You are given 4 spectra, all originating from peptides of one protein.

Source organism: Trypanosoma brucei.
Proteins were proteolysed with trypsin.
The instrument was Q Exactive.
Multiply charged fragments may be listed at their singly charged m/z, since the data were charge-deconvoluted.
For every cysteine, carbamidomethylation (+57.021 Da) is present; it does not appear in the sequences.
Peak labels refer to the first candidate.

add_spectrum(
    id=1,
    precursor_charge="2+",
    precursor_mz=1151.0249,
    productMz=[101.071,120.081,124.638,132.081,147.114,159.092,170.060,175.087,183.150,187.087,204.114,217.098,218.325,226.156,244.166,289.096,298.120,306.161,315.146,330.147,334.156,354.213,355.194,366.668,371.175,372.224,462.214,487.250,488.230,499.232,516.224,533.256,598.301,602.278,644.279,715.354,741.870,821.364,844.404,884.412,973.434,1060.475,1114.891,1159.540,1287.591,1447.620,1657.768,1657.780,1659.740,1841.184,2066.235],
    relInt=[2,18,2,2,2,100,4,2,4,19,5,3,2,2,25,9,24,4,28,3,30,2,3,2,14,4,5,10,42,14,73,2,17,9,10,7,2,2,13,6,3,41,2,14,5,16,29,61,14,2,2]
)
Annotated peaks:
ion	m/z
y1	147.114
y2	244.166
y3	372.224
y4	487.250
y5	602.278
y6	715.354
y7	844.404
y8	973.434
y9	1060.475
y10	1159.540
y11	1287.591
y12	1447.620
y14	1657.780
b3	330.147
b4	516.224
b5	644.279
y2-H2O	226.156
y3-H2O	354.213
y3-NH3	355.194
y15-H2O 2+	884.412
a4	488.230
CQ internal	289.096
FW-CO internal	306.161
WQ internal	315.146
FW internal	334.156
PLC internal	371.175
FWQ internal	462.214
QPLC internal	499.232
PLCQV internal	598.301
immonium Q	101.071
immonium F	120.081
immonium W	159.092
Top candidate: (pyro)-QAFWQPLCQVSEELDDQPK
Assignment confidence: very high

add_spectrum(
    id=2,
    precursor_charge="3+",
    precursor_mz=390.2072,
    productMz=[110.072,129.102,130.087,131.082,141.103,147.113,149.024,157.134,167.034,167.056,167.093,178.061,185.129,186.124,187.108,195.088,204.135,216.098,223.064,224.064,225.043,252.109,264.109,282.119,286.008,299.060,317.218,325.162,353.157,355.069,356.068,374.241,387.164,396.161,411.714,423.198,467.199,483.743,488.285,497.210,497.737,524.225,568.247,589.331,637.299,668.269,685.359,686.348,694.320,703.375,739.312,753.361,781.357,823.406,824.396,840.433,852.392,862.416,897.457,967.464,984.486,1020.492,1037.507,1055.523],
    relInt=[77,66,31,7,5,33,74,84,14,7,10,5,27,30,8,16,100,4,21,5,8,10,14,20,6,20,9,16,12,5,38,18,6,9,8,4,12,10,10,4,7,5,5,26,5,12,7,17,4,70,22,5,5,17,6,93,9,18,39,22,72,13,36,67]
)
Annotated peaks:
ion	m/z
y1	147.113
y2	204.135
y3	317.218
y4	374.241
y5	488.285
y6	589.331
y7	703.375
y8	840.433
y9	897.457
y10	984.486
y11	1055.523
b2	185.129
b9	852.392
y1-H2O	129.102
y1-NH3	130.087
y2-H2O	186.124
y2-NH3	187.108
y7-H2O	685.359
y7-NH3	686.348
y8-NH3	823.406
y8-H2O 2+	411.714
y10-NH3	967.464
y10-H2O 2+	483.743
y11-H2O	1037.507
a2	157.134
GH-CO internal	167.093
GH internal	195.088
NT internal	216.098
HN internal	252.109
SGH-H2O internal	264.109
SGH internal	282.119
HNT internal	353.157
NTNG internal	387.164
SGHN internal	396.161
HNTN internal	467.199
immonium H	110.072
Top candidate: LASGHNTNGLGK
Assignment confidence: very high

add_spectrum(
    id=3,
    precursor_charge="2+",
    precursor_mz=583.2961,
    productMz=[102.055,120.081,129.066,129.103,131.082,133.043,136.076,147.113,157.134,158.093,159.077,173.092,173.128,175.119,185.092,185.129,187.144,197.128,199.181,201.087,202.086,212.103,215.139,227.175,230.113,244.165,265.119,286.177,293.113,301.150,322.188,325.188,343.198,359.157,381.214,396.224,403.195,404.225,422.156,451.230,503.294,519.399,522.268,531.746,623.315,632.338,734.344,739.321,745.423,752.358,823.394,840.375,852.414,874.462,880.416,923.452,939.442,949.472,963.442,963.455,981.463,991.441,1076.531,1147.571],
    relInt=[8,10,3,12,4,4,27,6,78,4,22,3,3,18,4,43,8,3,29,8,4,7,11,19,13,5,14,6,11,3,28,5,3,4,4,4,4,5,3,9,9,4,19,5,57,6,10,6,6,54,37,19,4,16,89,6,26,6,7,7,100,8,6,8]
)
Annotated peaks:
ion	m/z
y1	175.119
y2	322.188
y3	451.230
y4	522.268
y5	623.315
y6	752.358
y7	823.394
y8	880.416
y9	981.463
b2	185.129
b3	286.177
b4	343.198
y1-NH3	158.093
y6-H2O	734.344
y7-H2O 2+	403.195
y9-H2O	963.455
y10-H2O	1076.531
b4-H2O	325.188
b5-H2O	396.224
a2	157.134
GA internal	129.066
TG-CO internal	131.082
TG internal	159.077
TA internal	173.092
LT-CO internal	187.144
LT-H2O internal	197.128
AE internal	201.087
TGA-H2O internal	212.103
LT internal	215.139
TGA internal	230.113
TGAE internal	359.157
immonium E	102.055
immonium F	120.081
Top candidate: ALTGAETAEFR
Assignment confidence: very high

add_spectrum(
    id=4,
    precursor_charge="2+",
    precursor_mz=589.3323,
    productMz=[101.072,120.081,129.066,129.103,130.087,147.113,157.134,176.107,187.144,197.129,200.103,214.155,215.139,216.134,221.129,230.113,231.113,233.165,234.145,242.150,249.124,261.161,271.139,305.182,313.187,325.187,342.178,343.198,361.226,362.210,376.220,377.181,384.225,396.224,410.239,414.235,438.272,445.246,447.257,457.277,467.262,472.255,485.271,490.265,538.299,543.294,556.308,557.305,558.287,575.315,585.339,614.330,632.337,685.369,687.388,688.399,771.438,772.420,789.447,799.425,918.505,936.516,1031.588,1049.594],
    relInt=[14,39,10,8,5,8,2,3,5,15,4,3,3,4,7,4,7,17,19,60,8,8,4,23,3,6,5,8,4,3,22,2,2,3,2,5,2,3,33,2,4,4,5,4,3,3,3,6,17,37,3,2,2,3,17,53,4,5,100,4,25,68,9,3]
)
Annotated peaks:
ion	m/z
y1	147.113
y2	234.145
y3	305.182
y4	376.220
y5	447.257
y6	575.315
y7	688.399
y8	789.447
y9	936.516
y10	1049.594
b2	129.066
b3	242.150
b5	490.265
y1-H2O	129.103
y1-NH3	130.087
y2-H2O	216.134
y6-H2O	557.305
y6-NH3	558.287
y8-H2O	771.438
y8-NH3	772.420
y9-H2O	918.505
y10-H2O	1031.588
b5-H2O	472.255
b6-H2O	585.339
a2	101.072
a3	214.155
TL-CO internal	187.144
TL-H2O internal	197.129
QA internal	200.103
TL internal	215.139
FT-CO internal	221.129
AAS internal	230.113
FT-H2O internal	231.113
LF-CO internal	233.165
FT internal	249.124
LF internal	261.161
QAA internal	271.139
LQA internal	313.187
TLQ-H2O internal	325.187
QAAA internal	342.178
TLQ internal	343.198
LFT internal	362.210
LQAA internal	384.225
TLQA internal	414.235
immonium F	120.081
Top candidate: GALFTLQAAASK
Assignment confidence: very high

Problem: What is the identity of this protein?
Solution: Variant surface glycoprotein MITAT 1.2 (P26332).

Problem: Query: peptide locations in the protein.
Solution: QAFWQPLCQVSEELDDQPK (34-52), GALFTLQAAASK (53-64), LASGHNTNGLGK (215-226), ALTGAETAEFR (278-288).

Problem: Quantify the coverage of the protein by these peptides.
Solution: 11% (54 of 476 residues).